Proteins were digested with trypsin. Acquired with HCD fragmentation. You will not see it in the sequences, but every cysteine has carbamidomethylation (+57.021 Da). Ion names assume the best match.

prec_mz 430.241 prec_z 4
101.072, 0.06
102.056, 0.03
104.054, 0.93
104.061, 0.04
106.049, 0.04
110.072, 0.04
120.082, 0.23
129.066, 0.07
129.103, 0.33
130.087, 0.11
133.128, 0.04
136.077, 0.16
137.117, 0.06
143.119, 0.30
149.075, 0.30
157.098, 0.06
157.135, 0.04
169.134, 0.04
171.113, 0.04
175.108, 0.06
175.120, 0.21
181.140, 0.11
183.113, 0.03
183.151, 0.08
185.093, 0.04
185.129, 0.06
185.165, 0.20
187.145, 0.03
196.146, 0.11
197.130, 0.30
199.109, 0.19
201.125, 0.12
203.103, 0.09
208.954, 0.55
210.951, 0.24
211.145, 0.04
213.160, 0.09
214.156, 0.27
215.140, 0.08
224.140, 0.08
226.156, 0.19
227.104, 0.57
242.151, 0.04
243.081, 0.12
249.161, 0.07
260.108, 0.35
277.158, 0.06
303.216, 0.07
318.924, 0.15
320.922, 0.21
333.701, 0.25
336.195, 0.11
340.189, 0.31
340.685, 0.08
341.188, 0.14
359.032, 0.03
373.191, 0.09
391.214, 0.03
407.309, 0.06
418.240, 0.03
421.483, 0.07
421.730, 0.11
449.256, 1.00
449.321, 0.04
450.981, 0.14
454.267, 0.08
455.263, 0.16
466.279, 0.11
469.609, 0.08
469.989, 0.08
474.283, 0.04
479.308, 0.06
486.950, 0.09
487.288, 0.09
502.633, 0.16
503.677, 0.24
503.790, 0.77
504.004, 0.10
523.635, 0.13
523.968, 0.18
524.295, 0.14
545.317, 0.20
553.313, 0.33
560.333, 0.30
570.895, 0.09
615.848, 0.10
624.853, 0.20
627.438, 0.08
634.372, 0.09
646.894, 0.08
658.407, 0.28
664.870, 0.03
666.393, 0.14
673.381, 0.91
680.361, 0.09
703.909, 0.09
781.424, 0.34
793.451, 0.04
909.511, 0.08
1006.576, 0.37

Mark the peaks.
immonium Q 101.07 | immonium E 102.06 | immonium M 104.05 | immonium Y 136.08 | y1 175.12 | internal IS-H2O 183.11 | internal LP-CO 183.15 | internal PE-CO 199.11 | internal IS 201.13 | internal LP 211.15 | internal QL-CO 214.16 | internal PK 226.16 | internal PE 227.10 | internal QL 242.15 | b2-NH3 243.08 | b2 260.11 | y4 2+ 277.16 | y2 303.22 | y5 2+ 333.70 | y8 3+ 336.20 | internal LPE 340.19 | b3 373.19 | y6 2+ 391.21 | y11 3+ 449.26 | internal LPKD 454.27 | y7 2+ 455.26 | y3 466.28 | y12 3+ 486.95 | y12 3+ 13C 487.29 | y8 2+ 503.79 | y4 553.31 | y9 2+ 560.33 | y10-H2O 2+ 615.85 | y10 2+ 624.85 | y11-NH3 2+ 664.87 | y5 666.39 | y11 2+ 673.38 | internal PELPKD 680.36 | y6 781.42 | y7 909.51 | y8 1006.58

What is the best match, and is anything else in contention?
1) MQLPELPKDISYKR, 0.99

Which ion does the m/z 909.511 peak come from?
Ion: y7. m/z: 909.511. Corresponds to the last 7 residues (KDISYKR), charge 1+.

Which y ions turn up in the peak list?
y1, y2, y3, y4, y5, y6, y7, y8, y9, y10, y11 and y12.